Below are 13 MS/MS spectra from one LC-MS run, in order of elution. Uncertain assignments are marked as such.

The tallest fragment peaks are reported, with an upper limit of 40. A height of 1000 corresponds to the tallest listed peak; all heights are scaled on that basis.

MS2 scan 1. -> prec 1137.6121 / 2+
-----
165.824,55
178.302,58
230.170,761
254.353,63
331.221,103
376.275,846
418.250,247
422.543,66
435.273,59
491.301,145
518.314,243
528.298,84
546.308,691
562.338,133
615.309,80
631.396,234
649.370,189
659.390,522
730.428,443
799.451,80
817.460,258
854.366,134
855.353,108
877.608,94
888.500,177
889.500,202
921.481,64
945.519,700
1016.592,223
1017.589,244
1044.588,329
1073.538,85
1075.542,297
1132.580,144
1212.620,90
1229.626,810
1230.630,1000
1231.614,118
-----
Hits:
1. (tmt)-TSQIASAGVPGPGGSQSADK(tmt) selected as M+1	99%
PTMs: a TMT 6/10/11-plex tag on the N-terminus and a TMT 6/10/11-plex tag on K20; Elemental formula: C90[13C]8H163N25[15N]2O34; Share of listed intensity explained: 87%; Backbone bonds with an ion: 15 of 19; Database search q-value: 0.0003; Observed mass: 2273.210 Da (M+1 peak)
Fragment assignments:
-----
165.824,55 [none]
178.302,58 [none]
230.170,761 [cleaved tag]
254.353,63 [none]
331.221,103 [b1]
376.275,846 [y1]
418.250,247 [b2]
422.543,66 [none]
435.273,59 [none]
491.301,145 [y2]
518.314,243 [a3]
528.298,84 [b3-H2O]
546.308,691 [b3]
562.338,133 [y3]
615.309,80 [none]
631.396,234 [a4]
649.370,189 [y4]
659.390,522 [b4]
730.428,443 [b5]
799.451,80 [b6-H2O]
817.460,258 [b6]
854.366,134 [none]
855.353,108 [none]
877.608,94 [none]
888.500,177 [b7]
889.500,202 [b7 isotope]
921.481,64 [y7]
945.519,700 [b8]
1016.592,223 [a9]
1017.589,244 [a9 isotope]
1044.588,329 [b9]
1073.538,85 [none]
1075.542,297 [none]
1132.580,144 [y10]
1212.620,90 [none]
1229.626,810 [y11]
1230.630,1000 [y11 isotope]
1231.614,118 [none]
-----

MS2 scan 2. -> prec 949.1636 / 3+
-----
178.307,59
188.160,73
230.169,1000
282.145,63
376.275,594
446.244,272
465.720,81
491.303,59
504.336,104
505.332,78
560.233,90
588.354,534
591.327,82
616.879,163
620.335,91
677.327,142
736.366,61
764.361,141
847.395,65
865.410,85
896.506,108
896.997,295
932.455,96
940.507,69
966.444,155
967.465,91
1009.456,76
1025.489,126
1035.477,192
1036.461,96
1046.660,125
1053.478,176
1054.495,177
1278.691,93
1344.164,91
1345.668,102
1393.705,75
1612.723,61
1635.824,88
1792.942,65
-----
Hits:
1. (tmt)-TDGSSSTTSPPSYDSVTK(tmt)PDK(tmt) selected as M+1	99%
PTMs: a TMT 6/10/11-plex tag on the N-terminus, a TMT 6/10/11-plex tag on K18 and a TMT 6/10/11-plex tag on K21; Elemental formula: C113[13C]12H201N26[15N]3O45; Share of listed intensity explained: 68%; Backbone bonds with an ion: 11 of 20; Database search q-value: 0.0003; Observed mass: 2844.469 Da (M+1 peak)
Fragment assignments:
-----
178.307,59 [none]
188.160,73 [none]
230.169,1000 [cleaved tag]
282.145,63 [internal-SPP]
376.275,594 [y1]
446.244,272 [b2]
465.720,81 [none]
491.303,59 [y2]
504.336,104 [none]
505.332,78 [none]
560.233,90 [internal-PPSYD]
588.354,534 [y3]
591.327,82 [none]
616.879,163 [y7(2+)]
620.335,91 [none]
677.327,142 [b5]
736.366,61 [a6]
764.361,141 [b6]
847.395,65 [b7-H2O]
865.410,85 [b7]
896.506,108 [y12(2+)]
896.997,295 [none]
932.455,96 [none]
940.507,69 [none]
966.444,155 [b8]
967.465,91 [none]
1009.456,76 [none]
1025.489,126 [a9]
1035.477,192 [b9-H2O]
1036.461,96 [none]
1046.660,125 [y5]
1053.478,176 [b9]
1054.495,177 [none]
1278.691,93 [none]
1344.164,91 [none]
1345.668,102 [none]
1393.705,75 [none]
1612.723,61 [b14]
1635.824,88 [none]
1792.942,65 [none]
-----

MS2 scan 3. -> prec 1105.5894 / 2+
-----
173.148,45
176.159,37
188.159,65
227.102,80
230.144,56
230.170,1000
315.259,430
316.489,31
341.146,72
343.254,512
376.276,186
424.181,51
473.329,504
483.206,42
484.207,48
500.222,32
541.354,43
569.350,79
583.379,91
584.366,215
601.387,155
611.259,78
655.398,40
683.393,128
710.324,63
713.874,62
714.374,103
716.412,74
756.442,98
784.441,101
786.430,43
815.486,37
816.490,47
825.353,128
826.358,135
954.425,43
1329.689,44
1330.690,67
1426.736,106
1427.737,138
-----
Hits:
1. (tmt)-LPENTPPC(cam)QQVDQPK(tmt) selected as M+1	85%
2. (tmt)-LPENTPPC(cam)QQ(deam)VDQPK(tmt)	5%
3. (tmt)-LPENTPPC(cam)Q(deam)QVDQPK(tmt)	5%
PTMs: a TMT 6/10/11-plex tag on the N-terminus, carbamidomethylation on C8 and a TMT 6/10/11-plex tag on K15; Elemental formula: C90[13C]8H159N23[15N]2O30S; Share of listed intensity explained: 75%; Backbone bonds with an ion: 9 of 14; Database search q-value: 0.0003; Observed mass: 2209.164 Da (M+1 peak)
Fragment assignments (top candidate):
-----
173.148,45 [none]
176.159,37 [none]
188.159,65 [none]
227.102,80 [internal-PE]
230.144,56 [none]
230.170,1000 [cleaved tag]
315.259,430 [a1]
316.489,31 [none]
341.146,72 [internal-PEN]
343.254,512 [b1]
376.276,186 [y1]
424.181,51 [none]
473.329,504 [y2]
483.206,42 [none]
484.207,48 [none]
500.222,32 [none]
541.354,43 [a3]
569.350,79 [b3]
583.379,91 [y3-H2O]
584.366,215 [y3-NH3]
601.387,155 [y3]
611.259,78 [internal-PPC(cam)QQ]
655.398,40 [a4]
683.393,128 [b4]
710.324,63 [none]
713.874,62 [none]
714.374,103 [none]
716.412,74 [y4]
756.442,98 [a5]
784.441,101 [b5]
786.430,43 [none]
815.486,37 [y5]
816.490,47 [y5 isotope]
825.353,128 [none]
826.358,135 [none]
954.425,43 [none]
1329.689,44 [none]
1330.690,67 [none]
1426.736,106 [none]
1427.737,138 [none]
-----

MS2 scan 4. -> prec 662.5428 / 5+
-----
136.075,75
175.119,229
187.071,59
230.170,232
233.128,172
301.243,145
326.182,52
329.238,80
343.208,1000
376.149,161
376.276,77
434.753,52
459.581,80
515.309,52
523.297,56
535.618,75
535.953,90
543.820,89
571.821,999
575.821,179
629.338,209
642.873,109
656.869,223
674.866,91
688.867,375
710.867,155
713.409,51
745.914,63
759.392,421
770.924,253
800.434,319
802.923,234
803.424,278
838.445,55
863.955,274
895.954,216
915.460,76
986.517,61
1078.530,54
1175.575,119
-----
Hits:
1. (tmt)-VM(ox)VHRPQGPELDADPYDPTEK(tmt)DPAR selected as M+1	98%
PTMs: a TMT 6/10/11-plex tag on the N-terminus, oxidation on M2 and a TMT 6/10/11-plex tag on K21; Elemental formula: C138[13C]8H229N37[15N]2O46S; Share of listed intensity explained: 77%; Backbone bonds with an ion: 13 of 24; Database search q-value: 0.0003; Observed mass: 3307.678 Da (M+1 peak)
Fragment assignments:
-----
136.075,75 [imm. Y]
175.119,229 [y1]
187.071,59 [internal-DA]
230.170,232 [cleaved tag]
233.128,172 [none]
301.243,145 [a1]
326.182,52 [y3-NH3]
329.238,80 [b1]
343.208,1000 [y3]
376.149,161 [internal-DPY]
376.276,77 [none]
434.753,52 [b5(2+)]
459.581,80 [b10(3+)]
515.309,52 [none]
523.297,56 [y7(2+)]
535.618,75 [b12(3+)]
535.953,90 [b12(3+) isotope]
543.820,89 [none]
571.821,999 [y8(2+)]
575.821,179 [b8(2+)]
629.338,209 [y9(2+)]
642.873,109 [none]
656.869,223 [none]
674.866,91 [none]
688.867,375 [b10(2+)]
710.867,155 [y10(2+)]
713.409,51 [none]
745.914,63 [none]
759.392,421 [y11(2+)]
770.924,253 [none]
800.434,319 [internal-PTEK(tmt)D]
802.923,234 [b12(2+)]
803.424,278 [b12(2+) isotope]
838.445,55 [b13(2+)]
863.955,274 [none]
895.954,216 [b14(2+)]
915.460,76 [none]
986.517,61 [none]
1078.530,54 [none]
1175.575,119 [none]
-----

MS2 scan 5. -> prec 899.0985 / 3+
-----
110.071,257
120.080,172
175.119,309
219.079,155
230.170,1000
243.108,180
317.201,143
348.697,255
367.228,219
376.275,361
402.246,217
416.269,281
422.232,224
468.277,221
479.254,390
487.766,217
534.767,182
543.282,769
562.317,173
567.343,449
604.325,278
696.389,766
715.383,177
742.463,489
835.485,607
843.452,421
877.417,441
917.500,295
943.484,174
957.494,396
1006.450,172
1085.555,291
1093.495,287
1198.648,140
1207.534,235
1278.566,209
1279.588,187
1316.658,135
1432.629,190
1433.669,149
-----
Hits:
1. (tmt)-HTVEFNQLAM(ox)ANSEGSEAMLNR selected as M+1	99%
PTMs: a TMT 6/10/11-plex tag on the N-terminus and oxidation on M10; Elemental formula: C109[13C]4H181N32[15N]O39S2; Share of listed intensity explained: 71%; Backbone bonds with an ion: 16 of 21; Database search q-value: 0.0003; Observed mass: 2694.274 Da (M+1 peak)
Fragment assignments:
-----
110.071,257 [imm. H]
120.080,172 [imm. F]
175.119,309 [y1]
219.079,155 [internal-AM(ox)]
230.170,1000 [cleaved tag]
243.108,180 [internal-NQ]
317.201,143 [none]
348.697,255 [b4(2+)]
367.228,219 [b1]
376.275,361 [none]
402.246,217 [y3]
416.269,281 [none]
422.232,224 [b5(2+)]
468.277,221 [b2]
479.254,390 [b6(2+)]
487.766,217 [none]
534.767,182 [b7-NH3(2+)]
543.282,769 [b7(2+)]
562.317,173 [none]
567.343,449 [b3]
604.325,278 [y5]
696.389,766 [b4]
715.383,177 [none]
742.463,489 [none]
835.485,607 [none]
843.452,421 [b5]
877.417,441 [y8]
917.500,295 [none]
943.484,174 [none]
957.494,396 [b6]
1006.450,172 [y9]
1085.555,291 [b7]
1093.495,287 [y10]
1198.648,140 [b8]
1207.534,235 [y11]
1278.566,209 [y12]
1279.588,187 [none]
1316.658,135 [none]
1432.629,190 [none]
1433.669,149 [none]
-----

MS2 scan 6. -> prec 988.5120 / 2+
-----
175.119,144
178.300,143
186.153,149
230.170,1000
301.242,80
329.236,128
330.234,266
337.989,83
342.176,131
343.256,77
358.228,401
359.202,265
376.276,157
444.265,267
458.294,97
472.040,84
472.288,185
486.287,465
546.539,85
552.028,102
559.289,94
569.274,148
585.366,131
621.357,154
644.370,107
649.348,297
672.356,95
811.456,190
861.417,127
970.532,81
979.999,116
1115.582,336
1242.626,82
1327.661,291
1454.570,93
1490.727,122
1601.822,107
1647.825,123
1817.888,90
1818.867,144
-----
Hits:
1. (tmt)-QQYPDW(kyn)NPEILPSR	90%
PTMs: a TMT 6/10/11-plex tag on the N-terminus and oxidation to kynurenine on W6; Elemental formula: C86[13C]4H135N22[15N]O27; Share of listed intensity explained: 65%; Backbone bonds with an ion: 9 of 13; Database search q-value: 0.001; Observed mass: 1975.009 Da
Fragment assignments:
-----
175.119,144 [y1]
178.300,143 [none]
186.153,149 [none]
230.170,1000 [cleaved tag]
301.242,80 [none]
329.236,128 [none]
330.234,266 [a1]
337.989,83 [none]
342.176,131 [y3-NH3]
343.256,77 [none]
358.228,401 [b1]
359.202,265 [y3]
376.276,157 [none]
444.265,267 [none]
458.294,97 [a2]
472.040,84 [none]
472.288,185 [y4]
486.287,465 [b2]
546.539,85 [none]
552.028,102 [none]
559.289,94 [none]
569.274,148 [none]
585.366,131 [y5]
621.357,154 [a3]
644.370,107 [none]
649.348,297 [b3]
672.356,95 [none]
811.456,190 [y7]
861.417,127 [b5]
970.532,81 [none]
979.999,116 [p-NH3(2+)]
1115.582,336 [y9]
1242.626,82 [none]
1327.661,291 [y11]
1454.570,93 [none]
1490.727,122 [y12]
1601.822,107 [none]
1647.825,123 [none]
1817.888,90 [none]
1818.867,144 [none]
-----

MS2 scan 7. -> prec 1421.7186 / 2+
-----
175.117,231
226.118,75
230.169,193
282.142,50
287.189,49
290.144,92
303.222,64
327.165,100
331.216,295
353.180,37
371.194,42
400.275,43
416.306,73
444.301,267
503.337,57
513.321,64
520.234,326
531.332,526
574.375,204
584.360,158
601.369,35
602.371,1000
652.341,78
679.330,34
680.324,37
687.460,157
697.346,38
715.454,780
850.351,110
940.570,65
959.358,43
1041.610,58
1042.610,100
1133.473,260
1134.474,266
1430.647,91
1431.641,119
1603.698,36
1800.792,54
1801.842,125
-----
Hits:
1. (tmt)-TLSALPQTPTTAPTVPGEGSADTEDR selected as M+1	99%
PTMs: a TMT 6/10/11-plex tag on the N-terminus; Elemental formula: C117[13C]4H198N31[15N]O46; Share of listed intensity explained: 90%; Backbone bonds with an ion: 13 of 25; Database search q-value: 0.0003; Observed mass: 2841.423 Da (M+1 peak)
Fragment assignments:
-----
175.117,231 [y1]
226.118,75 [internal-PQ]
230.169,193 [cleaved tag]
282.142,50 [none]
287.189,49 [none]
290.144,92 [y2]
303.222,64 [a1]
327.165,100 [internal-PQT]
331.216,295 [b1]
353.180,37 [none]
371.194,42 [internal-PTTA]
400.275,43 [none]
416.306,73 [a2]
444.301,267 [b2]
503.337,57 [a3]
513.321,64 [b3-H2O]
520.234,326 [y4]
531.332,526 [b3]
574.375,204 [a4]
584.360,158 [b4-H2O]
601.369,35 [none]
602.371,1000 [b4]
652.341,78 [none]
679.330,34 [none]
680.324,37 [none]
687.460,157 [a5]
697.346,38 [none]
715.454,780 [b5]
850.351,110 [y8]
940.570,65 [b7]
959.358,43 [none]
1041.610,58 [b8]
1042.610,100 [b8 isotope]
1133.473,260 [y11]
1134.474,266 [y11 isotope]
1430.647,91 [y14]
1431.641,119 [y14 isotope]
1603.698,36 [none]
1800.792,54 [none]
1801.842,125 [none]
-----

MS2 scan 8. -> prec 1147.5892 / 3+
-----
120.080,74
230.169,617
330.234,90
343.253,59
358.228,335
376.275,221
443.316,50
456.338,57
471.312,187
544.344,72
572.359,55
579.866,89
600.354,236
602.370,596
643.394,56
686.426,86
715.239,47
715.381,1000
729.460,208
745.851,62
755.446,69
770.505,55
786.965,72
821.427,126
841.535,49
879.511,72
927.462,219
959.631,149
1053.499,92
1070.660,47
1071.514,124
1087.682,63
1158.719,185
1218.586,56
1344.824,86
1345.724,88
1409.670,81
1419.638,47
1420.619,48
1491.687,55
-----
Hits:
1. (tmt)-QLEDPDGSFSNAEM(ox)TDLSVAQK(tmt)PEK(tmt) selected as M+1	98%
PTMs: a TMT 6/10/11-plex tag on the N-terminus, oxidation on M14, a TMT 6/10/11-plex tag on K22 and a TMT 6/10/11-plex tag on K25; Elemental formula: C139[13C]12H242N33[15N]3O52S; Share of listed intensity explained: 82%; Backbone bonds with an ion: 15 of 24; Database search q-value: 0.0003; Observed mass: 3439.746 Da (M+1 peak)
Fragment assignments:
-----
120.080,74 [imm. F]
230.169,617 [cleaved tag]
330.234,90 [a1]
343.253,59 [none]
358.228,335 [b1]
376.275,221 [y1]
443.316,50 [a2]
456.338,57 [none]
471.312,187 [b2]
544.344,72 [y5(2+)]
572.359,55 [a3]
579.866,89 [y6(2+)]
600.354,236 [b3]
602.370,596 [y3]
643.394,56 [none]
686.426,86 [none]
715.239,47 [none]
715.381,1000 [b4]
729.460,208 [y9(2+)]
745.851,62 [none]
755.446,69 [none]
770.505,55 [none]
786.965,72 [y10(2+)]
821.427,126 [none]
841.535,49 [none]
879.511,72 [none]
927.462,219 [b6]
959.631,149 [y4]
1053.499,92 [b8-H2O]
1070.660,47 [y5-NH3]
1071.514,124 [b8]
1087.682,63 [y5]
1158.719,185 [y6]
1218.586,56 [b9]
1344.824,86 [y8]
1345.724,88 [none]
1409.670,81 [none]
1419.638,47 [none]
1420.619,48 [none]
1491.687,55 [none]
-----

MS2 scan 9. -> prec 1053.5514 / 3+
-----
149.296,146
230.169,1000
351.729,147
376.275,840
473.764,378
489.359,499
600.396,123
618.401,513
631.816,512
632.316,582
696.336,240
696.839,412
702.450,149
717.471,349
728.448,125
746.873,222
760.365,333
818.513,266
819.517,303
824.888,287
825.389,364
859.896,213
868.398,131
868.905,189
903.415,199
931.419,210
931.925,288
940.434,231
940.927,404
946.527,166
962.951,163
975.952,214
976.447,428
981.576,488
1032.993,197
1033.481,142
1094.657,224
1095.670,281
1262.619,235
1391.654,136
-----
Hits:
1. (tmt)-K(tmt)DEDNSDEQESSGAIIYTVELK(tmt) selected as M+1	99%
PTMs: a TMT 6/10/11-plex tag on the N-terminus, a TMT 6/10/11-plex tag on K1 and a TMT 6/10/11-plex tag on K22; Elemental formula: C127[13C]12H224N29[15N]3O50; Share of listed intensity explained: 86%; Backbone bonds with an ion: 16 of 21; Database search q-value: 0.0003; Observed mass: 3157.632 Da (M+1 peak)
Fragment assignments:
-----
149.296,146 [none]
230.169,1000 [cleaved tag]
351.729,147 [b2(2+)]
376.275,840 [y1]
473.764,378 [b4(2+)]
489.359,499 [y2]
600.396,123 [y3-H2O]
618.401,513 [y3]
631.816,512 [b7(2+)]
632.316,582 [b7(2+) isotope]
696.336,240 [b8(2+)]
696.839,412 [b8(2+) isotope]
702.450,149 [b2]
717.471,349 [y4]
728.448,125 [none]
746.873,222 [none]
760.365,333 [b9(2+)]
818.513,266 [y5]
819.517,303 [y5 isotope]
824.888,287 [b10(2+)]
825.389,364 [b10(2+) isotope]
859.896,213 [b11-NH3(2+)]
868.398,131 [b11(2+)]
868.905,189 [b11(2+) isotope]
903.415,199 [b12-NH3(2+)]
931.419,210 [b13-H2O(2+)]
931.925,288 [b13-NH3(2+)]
940.434,231 [b13(2+)]
940.927,404 [none]
946.527,166 [b4]
962.951,163 [none]
975.952,214 [b14(2+)]
976.447,428 [b14(2+) isotope]
981.576,488 [y6]
1032.993,197 [none]
1033.481,142 [none]
1094.657,224 [y7]
1095.670,281 [none]
1262.619,235 [b7]
1391.654,136 [b8]
-----

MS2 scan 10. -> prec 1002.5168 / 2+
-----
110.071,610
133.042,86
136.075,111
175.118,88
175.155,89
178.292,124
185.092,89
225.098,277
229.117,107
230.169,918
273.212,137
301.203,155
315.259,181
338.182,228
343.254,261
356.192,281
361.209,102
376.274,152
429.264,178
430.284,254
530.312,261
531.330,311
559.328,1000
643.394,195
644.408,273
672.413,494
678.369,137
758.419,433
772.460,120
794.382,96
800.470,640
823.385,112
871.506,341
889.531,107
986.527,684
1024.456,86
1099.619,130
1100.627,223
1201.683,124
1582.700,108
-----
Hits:
1. (tmt)-AQTIDLDLTTSC(cam)VHSI selected as M+1	99%
PTMs: a TMT 6/10/11-plex tag on the N-terminus and carbamidomethylation on C12; Elemental formula: C82[13C]4H144N21[15N]O30S; Share of listed intensity explained: 47%; Backbone bonds with an ion: 9 of 15; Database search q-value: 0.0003; Observed mass: 2003.019 Da (M+1 peak)
Fragment assignments:
-----
110.071,610 [imm. H]
133.042,86 [imm. C(cam)]
136.075,111 [none]
175.118,88 [none]
175.155,89 [none]
178.292,124 [none]
185.092,89 [none]
225.098,277 [none]
229.117,107 [none]
230.169,918 [cleaved tag]
273.212,137 [a1]
301.203,155 [b1]
315.259,181 [none]
338.182,228 [y3-H2O]
343.254,261 [none]
356.192,281 [y3]
361.209,102 [none]
376.274,152 [none]
429.264,178 [b2]
430.284,254 [none]
530.312,261 [b3]
531.330,311 [none]
559.328,1000 [none]
643.394,195 [b4]
644.408,273 [none]
672.413,494 [none]
678.369,137 [none]
758.419,433 [b5]
772.460,120 [none]
794.382,96 [none]
800.470,640 [none]
823.385,112 [none]
871.506,341 [b6]
889.531,107 [none]
986.527,684 [b7]
1024.456,86 [none]
1099.619,130 [b8]
1100.627,223 [b8 isotope]
1201.683,124 [none]
1582.700,108 [none]
-----

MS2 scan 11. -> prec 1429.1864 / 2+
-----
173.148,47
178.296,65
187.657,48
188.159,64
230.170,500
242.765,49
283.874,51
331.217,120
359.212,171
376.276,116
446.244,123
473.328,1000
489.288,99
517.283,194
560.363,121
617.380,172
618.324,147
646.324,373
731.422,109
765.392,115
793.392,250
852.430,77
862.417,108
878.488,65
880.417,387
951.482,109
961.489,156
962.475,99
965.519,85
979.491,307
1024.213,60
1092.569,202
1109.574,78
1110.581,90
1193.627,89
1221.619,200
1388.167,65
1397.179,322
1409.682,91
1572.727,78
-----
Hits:
1. (tmt)-ESAEFSVLEYSEM(ox)GSSFNGSPK(tmt) selected as M+1	99%
PTMs: a TMT 6/10/11-plex tag on the N-terminus, oxidation on M13 and a TMT 6/10/11-plex tag on K22; Elemental formula: C119[13C]8H192N26[15N]2O44S; Share of listed intensity explained: 83%; Backbone bonds with an ion: 17 of 21; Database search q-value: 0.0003; Observed mass: 2856.358 Da (M+1 peak)
Fragment assignments:
-----
173.148,47 [none]
178.296,65 [none]
187.657,48 [none]
188.159,64 [none]
230.170,500 [cleaved tag]
242.765,49 [none]
283.874,51 [none]
331.217,120 [a1]
359.212,171 [b1]
376.276,116 [y1]
446.244,123 [b2]
473.328,1000 [y2]
489.288,99 [a3]
517.283,194 [b3]
560.363,121 [y3]
617.380,172 [y4]
618.324,147 [a4]
646.324,373 [b4]
731.422,109 [y5]
765.392,115 [a5]
793.392,250 [b5]
852.430,77 [a6]
862.417,108 [b6-H2O]
878.488,65 [y6]
880.417,387 [b6]
951.482,109 [none]
961.489,156 [b7-H2O]
962.475,99 [none]
965.519,85 [y7]
979.491,307 [b7]
1024.213,60 [none]
1092.569,202 [b8]
1109.574,78 [y9]
1110.581,90 [y9 isotope]
1193.627,89 [a9]
1221.619,200 [b9]
1388.167,65 [none]
1397.179,322 [none]
1409.682,91 [none]
1572.727,78 [none]
-----

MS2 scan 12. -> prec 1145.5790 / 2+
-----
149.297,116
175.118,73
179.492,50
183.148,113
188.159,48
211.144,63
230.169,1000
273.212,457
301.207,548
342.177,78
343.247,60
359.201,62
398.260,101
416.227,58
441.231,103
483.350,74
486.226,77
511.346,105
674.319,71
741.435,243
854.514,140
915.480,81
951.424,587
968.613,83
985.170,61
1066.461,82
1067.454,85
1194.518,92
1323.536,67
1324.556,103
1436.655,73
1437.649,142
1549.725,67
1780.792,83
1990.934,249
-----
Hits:
1. (tmt)-APITELLEQN(deam)GGYGNSGPSR	99%
PTMs: a TMT 6/10/11-plex tag on the N-terminus and deamidation on N10; Elemental formula: C95[13C]4H157N26[15N]O35; Share of listed intensity explained: 79%; Backbone bonds with an ion: 13 of 19; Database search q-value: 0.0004; Observed mass: 2289.143 Da
Fragment assignments:
-----
149.297,116 [none]
175.118,73 [y1]
179.492,50 [none]
183.148,113 [internal-PI-CO]
188.159,48 [none]
211.144,63 [internal-PI]
230.169,1000 [cleaved tag]
273.212,457 [a1]
301.207,548 [b1]
342.177,78 [y3-NH3]
343.247,60 [none]
359.201,62 [y3]
398.260,101 [b2]
416.227,58 [y4]
441.231,103 [internal-PITE]
483.350,74 [a3]
486.226,77 [y5-NH3]
511.346,105 [b3]
674.319,71 [y7]
741.435,243 [b5]
854.514,140 [b6]
915.480,81 [none]
951.424,587 [y10]
968.613,83 [none]
985.170,61 [none]
1066.461,82 [y11]
1067.454,85 [none]
1194.518,92 [y12]
1323.536,67 [y13]
1324.556,103 [none]
1436.655,73 [y14]
1437.649,142 [none]
1549.725,67 [y15]
1780.792,83 [none]
1990.934,249 [none]
-----

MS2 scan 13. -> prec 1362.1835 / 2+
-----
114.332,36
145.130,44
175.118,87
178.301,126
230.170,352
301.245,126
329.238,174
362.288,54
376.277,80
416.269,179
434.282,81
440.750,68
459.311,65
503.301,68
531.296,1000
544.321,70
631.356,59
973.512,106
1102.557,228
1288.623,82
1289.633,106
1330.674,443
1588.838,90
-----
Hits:
1. (tmt)-VSN(deam)GAGSM(ox)SVSLVADENPFAQGALR	80%
2. (tmt)-VSNGAGSM(ox)SVSLVADENPFAQGALR selected as M+1	5%
Observed mass: 2722.352 Da
Fragment assignments (top candidate):
-----
114.332,36 [none]
145.130,44 [none]
175.118,87 [y1]
178.301,126 [none]
230.170,352 [cleaved tag]
301.245,126 [a1]
329.238,174 [b1]
362.288,54 [none]
376.277,80 [none]
416.269,179 [b2]
434.282,81 [none]
440.750,68 [none]
459.311,65 [none]
503.301,68 [a3]
531.296,1000 [b3]
544.321,70 [y5]
631.356,59 [none]
973.512,106 [y9]
1102.557,228 [y10]
1288.623,82 [y12]
1289.633,106 [y12 isotope]
1330.674,443 [none]
1588.838,90 [none]
-----

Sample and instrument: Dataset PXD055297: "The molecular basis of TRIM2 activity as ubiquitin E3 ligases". Species listed for the study: Homo sapiens and Mus musculus. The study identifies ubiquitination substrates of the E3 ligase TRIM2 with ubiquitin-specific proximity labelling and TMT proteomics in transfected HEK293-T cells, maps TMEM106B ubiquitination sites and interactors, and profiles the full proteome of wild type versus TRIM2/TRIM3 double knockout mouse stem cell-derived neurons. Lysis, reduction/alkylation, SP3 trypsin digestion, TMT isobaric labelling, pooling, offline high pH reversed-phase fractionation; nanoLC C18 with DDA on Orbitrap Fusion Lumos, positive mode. The sample: method: TMT isobaric labelling, high pH reversed-phase fractionation, nanoLC-MS/MS DDA; fraction: fraction 10. Proteins were subjected to digestion with trypsin. These are HCD spectra.